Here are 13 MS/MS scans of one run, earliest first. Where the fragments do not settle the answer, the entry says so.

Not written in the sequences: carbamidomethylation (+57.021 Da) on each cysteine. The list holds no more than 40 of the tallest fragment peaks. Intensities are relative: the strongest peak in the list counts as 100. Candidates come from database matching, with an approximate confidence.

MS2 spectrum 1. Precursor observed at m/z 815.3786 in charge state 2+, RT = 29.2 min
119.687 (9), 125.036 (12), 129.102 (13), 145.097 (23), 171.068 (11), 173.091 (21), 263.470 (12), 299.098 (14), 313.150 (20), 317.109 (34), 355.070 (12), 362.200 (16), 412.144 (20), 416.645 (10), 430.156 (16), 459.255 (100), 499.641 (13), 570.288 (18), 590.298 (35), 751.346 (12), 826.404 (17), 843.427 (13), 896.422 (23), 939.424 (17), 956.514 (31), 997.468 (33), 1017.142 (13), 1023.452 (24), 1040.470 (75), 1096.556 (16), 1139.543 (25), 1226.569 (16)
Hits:
- TASGSSVTSFDGNR(+0.98)SR (prob. 80%)
- TASGSSVTSFDGNRSR(+0.98) (prob. 5%)
Same sequence; the site is what is uncertain.
Protein match: N-myc downstream regulated 1a (NDRG1, A0A671Y858)
Location: 345-360
Organism: Sparus aurata
Peak annotations (best match):
590.298: y(5)
939.424: y(8)
1139.543: y(10)
1226.569: y(11)
173.091: b(2)
1023.452: y(9)-NH3
145.097: a(2)

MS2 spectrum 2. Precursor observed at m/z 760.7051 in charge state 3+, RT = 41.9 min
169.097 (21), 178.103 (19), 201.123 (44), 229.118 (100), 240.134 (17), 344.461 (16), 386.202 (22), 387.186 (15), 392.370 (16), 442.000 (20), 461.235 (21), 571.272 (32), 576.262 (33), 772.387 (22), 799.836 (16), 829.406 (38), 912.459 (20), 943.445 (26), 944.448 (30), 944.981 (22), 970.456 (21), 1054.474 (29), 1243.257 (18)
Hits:
- VELPKEDTPAEQNGPVN(+0.98)GQEK (prob. 90%)
Error: +0.8 ppm
Matched intensity: 73%
Backbone bonds with an ion: 7 of 20
Protein match: Heat shock protein 4b (HSPA4, A0A671WZR4)
Location: 798-818
Organism: Sparus aurata
Peak annotations:
461.235: y(4)
576.262: y(5)
772.387: y(7)
829.406: y(8)
943.445: y(9)
229.118: b(2)
912.459: b(8)
386.202: y(3)-H2O
387.186: y(3)-NH3
1054.474: y(10)-NH3
201.123: a(2)
169.097: int PA
571.272: int PKEDT
944.448: y(9) M+1

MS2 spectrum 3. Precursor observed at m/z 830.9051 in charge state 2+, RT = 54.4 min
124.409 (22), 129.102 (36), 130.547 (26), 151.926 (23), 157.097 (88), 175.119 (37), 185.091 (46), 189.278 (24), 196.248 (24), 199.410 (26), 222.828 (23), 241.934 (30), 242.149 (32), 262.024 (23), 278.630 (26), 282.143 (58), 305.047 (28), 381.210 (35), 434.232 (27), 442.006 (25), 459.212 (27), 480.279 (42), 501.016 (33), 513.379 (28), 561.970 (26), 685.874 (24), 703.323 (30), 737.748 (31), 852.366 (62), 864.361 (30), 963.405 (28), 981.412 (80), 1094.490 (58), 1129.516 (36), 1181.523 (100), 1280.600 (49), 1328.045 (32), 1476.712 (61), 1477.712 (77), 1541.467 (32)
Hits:
- SPPVVSLETSDDGTTR (prob. 99%)
Error: +0.3 ppm
Matched intensity: 55%
Backbone bonds with an ion: 9 of 15
Protein match: Catenin delta 1 (CTNND1, A0A671YTA6)
Location: 103-118
Organism: Sparus aurata
Peak annotations:
175.119: y(1)
434.232: y(4)
852.366: y(8)
981.412: y(9)
1094.490: y(10)
1181.523: y(11)
1280.600: y(12)
1476.712: y(14)
185.091: b(2)
282.143: b(3)
381.210: b(4)
480.279: b(5)
963.405: y(9)-H2O
157.097: a(2)
1477.712: y(14) M+1

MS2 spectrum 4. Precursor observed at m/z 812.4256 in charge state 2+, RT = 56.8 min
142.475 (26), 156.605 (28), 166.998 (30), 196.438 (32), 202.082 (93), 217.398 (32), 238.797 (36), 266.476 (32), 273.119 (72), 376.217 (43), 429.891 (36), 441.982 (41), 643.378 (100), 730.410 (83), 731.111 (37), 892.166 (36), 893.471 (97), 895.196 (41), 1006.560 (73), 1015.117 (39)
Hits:
- NSASSGILYSPAVQTK picked at isotope +1 (prob. 90%)
Matched intensity: 56%
Backbone bonds with an ion: 7 of 15
Protein match: Exocyst complex component 7 (EXOC7, A0A671XPM6)
Location: 241-256
Organism: Sparus aurata
Peak annotations:
376.217: y(3)
643.378: y(6)
730.410: y(7)
893.471: y(8)
1006.560: y(9)
202.082: b(2)
273.119: b(3)

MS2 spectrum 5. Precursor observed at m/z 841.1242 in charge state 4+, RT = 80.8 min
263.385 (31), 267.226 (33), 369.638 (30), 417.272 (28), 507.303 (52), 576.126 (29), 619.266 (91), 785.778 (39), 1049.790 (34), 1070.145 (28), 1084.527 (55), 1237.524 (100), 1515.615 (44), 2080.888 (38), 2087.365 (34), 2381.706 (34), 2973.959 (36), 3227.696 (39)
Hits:
- TNIGGKPDETAFVDNDGIYDPDCENDGKFR picked at isotope +2 (prob. 50%)
- TNIGGKPDETAFVDN(+0.98)DGIYDPDCENDGKFR picked at isotope +1 (prob. 5%)
A deamidated peptide is hard to tell from a heavier isotope of the unmodified one.
Peak annotations (best match):
507.303: y(4)
1237.524: y(10)
619.266: y(10)++
1515.615: y(12)
1084.527: b(11)

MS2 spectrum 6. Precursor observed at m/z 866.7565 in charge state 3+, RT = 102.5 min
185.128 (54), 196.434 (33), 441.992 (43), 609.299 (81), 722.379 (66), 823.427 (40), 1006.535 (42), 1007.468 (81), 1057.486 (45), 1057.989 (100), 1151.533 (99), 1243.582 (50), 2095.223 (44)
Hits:
- IAIWTSNCQNRDAIMTIGQNYK picked at isotope +1 (prob. 30%)
- IAIWTSNCQN(+0.98)RDAIMTIGQNYK (prob. 15%)
- IAIWTSN(+0.98)CQNRDAIMTIGQNYK (prob. 15%)
A deamidated peptide is hard to tell from a heavier isotope of the unmodified one.
Peak annotations (best match):
609.299: y(5)
722.379: y(6)
823.427: y(7)
1057.486: y(18)++
185.128: b(2)
1057.989: y(18)++ M+1

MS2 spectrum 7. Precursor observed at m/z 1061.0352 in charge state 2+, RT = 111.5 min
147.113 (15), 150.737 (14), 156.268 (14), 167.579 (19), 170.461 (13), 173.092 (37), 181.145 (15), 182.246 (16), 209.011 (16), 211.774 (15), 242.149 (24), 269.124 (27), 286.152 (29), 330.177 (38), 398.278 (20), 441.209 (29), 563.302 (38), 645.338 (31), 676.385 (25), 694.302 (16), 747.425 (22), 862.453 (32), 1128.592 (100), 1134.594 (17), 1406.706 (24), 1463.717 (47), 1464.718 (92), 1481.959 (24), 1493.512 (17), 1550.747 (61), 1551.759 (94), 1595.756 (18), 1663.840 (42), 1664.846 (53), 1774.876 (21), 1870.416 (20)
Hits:
- TARQ(+0.98)LSGGTDSALDALSDTLK (prob. 80%)
- TARQLSGGTDSALDALSDTLK picked at isotope +1 (prob. 10%)
A deamidated peptide is hard to tell from a heavier isotope of the unmodified one.
Protein match: Calpastatin (cast, A0A671UB59)
Location: 866-886
Organism: Sparus aurata
Peak annotations (best match):
147.113: y(1)
563.302: y(5)
676.385: y(6)
747.425: y(7)
862.453: y(8)
1406.706: y(14)
1463.717: y(15)
1550.747: y(16)
1663.840: y(17)
173.092: b(2)
1774.876: y(18)-H2O
441.209: b(4)-NH3
1551.759: y(16) M+1
1664.846: y(17) M+1

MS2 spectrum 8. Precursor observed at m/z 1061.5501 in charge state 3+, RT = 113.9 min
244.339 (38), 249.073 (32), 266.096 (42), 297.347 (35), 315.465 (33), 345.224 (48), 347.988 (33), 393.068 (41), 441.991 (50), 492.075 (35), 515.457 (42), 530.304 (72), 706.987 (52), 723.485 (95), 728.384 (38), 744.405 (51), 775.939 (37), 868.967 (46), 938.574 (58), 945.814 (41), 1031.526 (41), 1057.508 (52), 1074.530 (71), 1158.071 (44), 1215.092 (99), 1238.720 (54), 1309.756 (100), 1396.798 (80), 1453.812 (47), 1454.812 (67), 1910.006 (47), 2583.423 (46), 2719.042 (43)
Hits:
- RLLNLLSQAQTASGPMVEQASQDGRGQ(+0.98)AVR (prob. 70%)
- RLLNLLSQAQTASGPMVEQASQ(+0.98)DGRGQAVR (prob. 10%)
Peak annotations (best match):
345.224: y(3)
744.405: y(7)
1074.530: y(10)
723.485: b(6)
938.574: b(8)
1238.720: b(11)
1309.756: b(12)
1396.798: b(13)
1453.812: b(14)
775.939: b(15)++
1910.006: b(18)
1057.508: y(10)-NH3
1454.812: b(14) M+1

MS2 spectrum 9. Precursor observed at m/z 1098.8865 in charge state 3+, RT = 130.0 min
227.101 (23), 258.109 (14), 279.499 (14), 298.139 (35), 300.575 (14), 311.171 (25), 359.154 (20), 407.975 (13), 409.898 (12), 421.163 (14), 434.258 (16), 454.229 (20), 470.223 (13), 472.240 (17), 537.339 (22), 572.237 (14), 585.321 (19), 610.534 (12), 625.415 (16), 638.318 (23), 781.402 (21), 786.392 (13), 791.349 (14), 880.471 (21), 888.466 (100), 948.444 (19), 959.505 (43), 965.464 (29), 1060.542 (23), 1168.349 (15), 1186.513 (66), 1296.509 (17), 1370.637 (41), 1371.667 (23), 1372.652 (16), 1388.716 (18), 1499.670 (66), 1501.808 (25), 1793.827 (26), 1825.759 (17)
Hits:
- GPNVNTEGPVPNVILPEAASDYTAPEIN(+0.98)SSIK (prob. 50%)
Peak annotations:
434.258: y(4)
888.466: y(8)
959.505: y(9)
1060.542: y(10)
1793.827: y(17)
965.464: b(10)
1388.716: b(14)
1501.808: b(15)
948.444: b(10)-NH3
1371.667: b(14)-NH3
298.139: int PEA
311.171: int PNV
359.154: int EAAS
537.339: int PNVIL

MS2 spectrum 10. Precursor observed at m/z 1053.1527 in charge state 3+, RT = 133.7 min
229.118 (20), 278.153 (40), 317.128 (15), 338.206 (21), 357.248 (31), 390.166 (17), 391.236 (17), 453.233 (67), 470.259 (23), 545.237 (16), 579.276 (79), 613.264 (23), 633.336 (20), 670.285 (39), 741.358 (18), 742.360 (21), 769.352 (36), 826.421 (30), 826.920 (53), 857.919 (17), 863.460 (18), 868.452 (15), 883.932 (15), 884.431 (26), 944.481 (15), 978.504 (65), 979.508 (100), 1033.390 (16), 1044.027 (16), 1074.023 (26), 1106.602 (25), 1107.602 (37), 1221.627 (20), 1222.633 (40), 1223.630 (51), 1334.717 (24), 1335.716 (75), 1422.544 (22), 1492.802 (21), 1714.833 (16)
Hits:
- DGSCSVEYIPYEPGTYNLNITYGGQPIK with a sodium ion in place of a proton (+21.982 Da); the site is not settled (prob. 30%)
Peak annotations:
357.248: y(3)
863.460: y(8)
868.452: y(16)++
1074.023: y(19)++
1422.544: b(12)

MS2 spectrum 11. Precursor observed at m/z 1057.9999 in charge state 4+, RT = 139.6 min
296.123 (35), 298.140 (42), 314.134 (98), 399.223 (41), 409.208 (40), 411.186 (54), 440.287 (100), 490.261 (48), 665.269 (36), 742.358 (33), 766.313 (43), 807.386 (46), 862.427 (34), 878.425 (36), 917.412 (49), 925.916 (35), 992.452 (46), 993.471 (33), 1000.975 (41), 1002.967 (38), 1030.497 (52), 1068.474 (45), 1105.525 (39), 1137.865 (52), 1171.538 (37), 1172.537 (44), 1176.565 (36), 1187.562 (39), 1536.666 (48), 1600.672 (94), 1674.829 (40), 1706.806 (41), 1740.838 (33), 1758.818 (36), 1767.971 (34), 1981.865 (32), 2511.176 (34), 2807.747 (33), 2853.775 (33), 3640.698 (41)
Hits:
- AAFPDTLTPIVQGHTDELWGLDIHPSM(+15.99)EQFVTCSQDR picked at isotope +1 (prob. 55%)
Peak annotations:
665.269: y(5)
766.313: y(6)
1600.672: y(13)
925.916: y(15)++
1068.474: y(18)++
1105.525: y(28)+++
1137.865: y(29)+++
1171.538: y(30)+++
1536.666: y(13)-CH4SO
917.412: y(15)-NH3++
296.123: int PDT-H2O
314.134: int PDT
399.223: int GLDI

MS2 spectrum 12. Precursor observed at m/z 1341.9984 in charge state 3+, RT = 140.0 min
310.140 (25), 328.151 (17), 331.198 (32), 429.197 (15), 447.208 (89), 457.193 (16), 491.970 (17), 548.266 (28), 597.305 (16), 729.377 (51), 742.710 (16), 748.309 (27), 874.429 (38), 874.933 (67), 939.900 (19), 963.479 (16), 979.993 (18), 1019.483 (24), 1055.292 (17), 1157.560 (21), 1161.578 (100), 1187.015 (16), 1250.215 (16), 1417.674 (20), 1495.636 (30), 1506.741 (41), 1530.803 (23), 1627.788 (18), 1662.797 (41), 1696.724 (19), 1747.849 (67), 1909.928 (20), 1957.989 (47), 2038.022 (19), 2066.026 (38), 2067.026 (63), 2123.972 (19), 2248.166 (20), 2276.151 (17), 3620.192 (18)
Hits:
- FIPRETGPYQVELTYDGVPIPGSPFTPTAYPVSDPSK picked at isotope +1 (prob. 90%)
Matched intensity: 55%
Backbone bonds with an ion: 9 of 36
Protein match: Filamin A (flna, A0A671TIY6)
Location: 1066-1102
Organism: Sparus aurata
Peak annotations:
331.198: y(3)
729.377: y(7)
963.479: y(9)
1161.578: y(11)
1506.741: y(14)
1747.849: y(17)
874.429: y(17)++
1957.989: y(19)
1530.803: b(13)
1909.928: b(16)
2066.026: b(18)
2276.151: b(20)
429.197: y(4)-NH3
2038.022: a(18)
2248.166: a(20)
874.933: y(17)++ M+1
2067.026: b(18) M+1

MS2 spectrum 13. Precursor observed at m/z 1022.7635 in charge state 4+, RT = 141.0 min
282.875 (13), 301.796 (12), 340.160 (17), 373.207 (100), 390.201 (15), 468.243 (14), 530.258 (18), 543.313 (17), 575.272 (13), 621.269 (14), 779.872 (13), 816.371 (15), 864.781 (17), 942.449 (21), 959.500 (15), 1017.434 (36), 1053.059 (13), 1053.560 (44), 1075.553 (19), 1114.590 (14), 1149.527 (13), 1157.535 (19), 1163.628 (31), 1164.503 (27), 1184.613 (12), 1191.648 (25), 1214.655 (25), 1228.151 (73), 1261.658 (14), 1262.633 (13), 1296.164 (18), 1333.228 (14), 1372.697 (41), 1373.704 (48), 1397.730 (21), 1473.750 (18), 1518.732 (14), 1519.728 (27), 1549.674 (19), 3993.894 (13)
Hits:
- ALDRCTEGVFLLTTSPRPVLVEPLEQFDDEDGLPEK picked at isotope +2 (prob. 90%)
Matched intensity: 43%
Backbone bonds with an ion: 11 of 35
Protein match: Splicing factor proline/glutamine-rich (sfpq, A0A671YVS8)
Location: 413-448
Organism: Sparus aurata
Peak annotations:
373.207: y(3)
543.313: y(5)
1017.434: y(9)
1164.503: y(10)
816.371: y(14)++
1149.527: b(10)
575.272: b(10)++
1262.633: b(11)
959.500: b(17)++
1163.628: b(21)++
1228.151: b(22)++
1333.228: b(24)++
1397.730: b(25)++
468.243: int PLEQ

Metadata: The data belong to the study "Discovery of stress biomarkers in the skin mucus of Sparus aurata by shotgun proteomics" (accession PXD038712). Material from Sparus aurata was analysed. The sample: material: skin mucus; treatment: hypoxia. Enzymatic digestion was performed using trypsin. Data acquired on Q Exactive.